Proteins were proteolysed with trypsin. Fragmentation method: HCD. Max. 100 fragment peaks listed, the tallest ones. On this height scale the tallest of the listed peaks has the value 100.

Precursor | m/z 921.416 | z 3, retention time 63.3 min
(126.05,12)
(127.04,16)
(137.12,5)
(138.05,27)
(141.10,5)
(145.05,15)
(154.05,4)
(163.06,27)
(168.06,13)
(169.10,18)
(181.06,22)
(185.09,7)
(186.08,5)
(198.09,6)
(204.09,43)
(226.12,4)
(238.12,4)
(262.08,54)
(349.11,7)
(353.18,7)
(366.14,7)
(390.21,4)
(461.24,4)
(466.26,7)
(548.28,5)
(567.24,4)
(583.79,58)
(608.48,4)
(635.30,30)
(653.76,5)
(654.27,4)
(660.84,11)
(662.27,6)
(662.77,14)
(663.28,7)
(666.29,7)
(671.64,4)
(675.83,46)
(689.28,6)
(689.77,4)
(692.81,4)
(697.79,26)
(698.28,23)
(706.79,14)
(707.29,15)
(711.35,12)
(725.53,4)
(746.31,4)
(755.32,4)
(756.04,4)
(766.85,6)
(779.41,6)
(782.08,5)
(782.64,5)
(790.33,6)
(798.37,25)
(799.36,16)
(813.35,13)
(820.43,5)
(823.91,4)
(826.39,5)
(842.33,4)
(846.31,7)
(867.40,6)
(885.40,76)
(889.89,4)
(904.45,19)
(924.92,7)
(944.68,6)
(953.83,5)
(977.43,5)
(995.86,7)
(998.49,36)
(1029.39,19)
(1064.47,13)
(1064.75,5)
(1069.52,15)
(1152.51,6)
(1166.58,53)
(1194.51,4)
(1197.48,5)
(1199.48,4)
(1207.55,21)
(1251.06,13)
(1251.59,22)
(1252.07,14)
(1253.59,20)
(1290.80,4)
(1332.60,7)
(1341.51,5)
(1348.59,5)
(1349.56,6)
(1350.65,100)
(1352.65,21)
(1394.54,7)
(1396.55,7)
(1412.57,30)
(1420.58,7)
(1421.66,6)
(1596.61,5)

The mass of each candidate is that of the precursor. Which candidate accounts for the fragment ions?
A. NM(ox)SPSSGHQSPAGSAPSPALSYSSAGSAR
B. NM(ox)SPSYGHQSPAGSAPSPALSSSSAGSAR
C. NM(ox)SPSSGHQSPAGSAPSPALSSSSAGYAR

A - NM(ox)SPSSGHQSPAGSAPSPALSYSSAGSAR.

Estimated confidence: 0.99
Fragment ions: 1350.65 is y14, 885.40 is y9, 583.79 is y12^2, 262.08 is b2, 1166.58 is y12, 675.83 is y14^2, 998.49 is y10, 1412.57 is b15, 635.30 is y7, 697.79 is b15-H2O^2, 798.37 is y8, 698.28 is b15-NH3^2, 1207.55 is y26^2, 1253.59 is y13, 1029.39 is b10, 169.10 is int(PA), 1069.52 is y11, 707.29 is b15^2+i, 662.77 is b14-NH3^2, 706.79 is b15^2, 1064.47 is b22^2, 1251.06 is y27^2, 711.35 is y15^2, 1394.54 is b15-H2O, 349.11 is b3, 466.26 is int(PSPAL), 353.18 is int(APSP), 185.09 is int(SP), 198.09 is b2-CH4SO, 1421.66 is y15, 662.27 is b14-H2O^2, 790.33 is b17-NH3^2, 867.40 is y9-H2O, 141.10 is int(PA-CO), 1197.48 is b12, 548.28 is y6, 1341.51 is b14, 390.21 is y4, 461.24 is y5, 746.31 is b16-H2O^2, 755.32 is b16^2